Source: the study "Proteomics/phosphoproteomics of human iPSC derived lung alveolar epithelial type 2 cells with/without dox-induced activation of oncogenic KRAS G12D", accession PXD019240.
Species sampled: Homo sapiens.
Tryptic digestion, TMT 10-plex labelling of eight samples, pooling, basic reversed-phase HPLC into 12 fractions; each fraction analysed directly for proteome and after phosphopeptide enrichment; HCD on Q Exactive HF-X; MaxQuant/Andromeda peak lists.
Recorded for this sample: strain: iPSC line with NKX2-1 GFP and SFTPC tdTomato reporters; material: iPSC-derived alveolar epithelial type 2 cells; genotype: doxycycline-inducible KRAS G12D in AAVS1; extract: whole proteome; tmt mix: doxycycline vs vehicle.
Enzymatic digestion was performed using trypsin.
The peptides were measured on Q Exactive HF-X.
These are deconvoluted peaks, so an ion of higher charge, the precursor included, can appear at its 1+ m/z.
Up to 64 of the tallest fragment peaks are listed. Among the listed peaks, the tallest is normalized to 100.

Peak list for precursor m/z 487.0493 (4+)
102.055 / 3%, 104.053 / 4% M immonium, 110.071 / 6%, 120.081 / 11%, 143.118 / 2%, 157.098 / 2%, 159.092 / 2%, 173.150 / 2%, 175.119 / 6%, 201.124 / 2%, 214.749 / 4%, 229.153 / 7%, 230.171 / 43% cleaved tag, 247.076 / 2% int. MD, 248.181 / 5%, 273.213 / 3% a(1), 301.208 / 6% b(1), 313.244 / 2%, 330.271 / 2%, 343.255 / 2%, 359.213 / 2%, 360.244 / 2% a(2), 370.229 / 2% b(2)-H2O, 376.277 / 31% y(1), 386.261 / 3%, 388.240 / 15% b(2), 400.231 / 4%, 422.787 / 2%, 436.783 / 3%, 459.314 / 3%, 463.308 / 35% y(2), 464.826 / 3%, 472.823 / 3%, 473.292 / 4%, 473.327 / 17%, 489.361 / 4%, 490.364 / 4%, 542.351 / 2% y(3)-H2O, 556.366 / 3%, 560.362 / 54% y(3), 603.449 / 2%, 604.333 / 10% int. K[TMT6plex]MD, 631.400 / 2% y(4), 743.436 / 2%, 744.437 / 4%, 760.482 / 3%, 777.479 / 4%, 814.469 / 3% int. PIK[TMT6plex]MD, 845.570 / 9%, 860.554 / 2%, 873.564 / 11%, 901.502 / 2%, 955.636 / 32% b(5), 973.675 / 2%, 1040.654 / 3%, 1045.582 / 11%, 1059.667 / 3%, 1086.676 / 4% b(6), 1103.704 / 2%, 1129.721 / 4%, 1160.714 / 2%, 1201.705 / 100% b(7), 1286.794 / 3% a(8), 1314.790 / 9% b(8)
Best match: [TMT6plex]-ASPIK[TMT6plex]MDLAPSK[TMT6plex]
Reliability: very high, 99%
Also possible: none
PTMs: a TMT 6/10/11-plex tag on the N-terminus, a TMT 6/10/11-plex tag on K5 and a TMT 6/10/11-plex tag on K12; Formula: C79[13C]12H156N17[15N]3O23S; Theoretical neutral mass: 1944.1687 Da; Explained intensity: 67%; Backbone bonds with an ion: 9 of 11; Protein's organism: Homo sapiens; Precursor neutral mass: 1944.168 Da; Order not fixed by the main ion series: P3-K5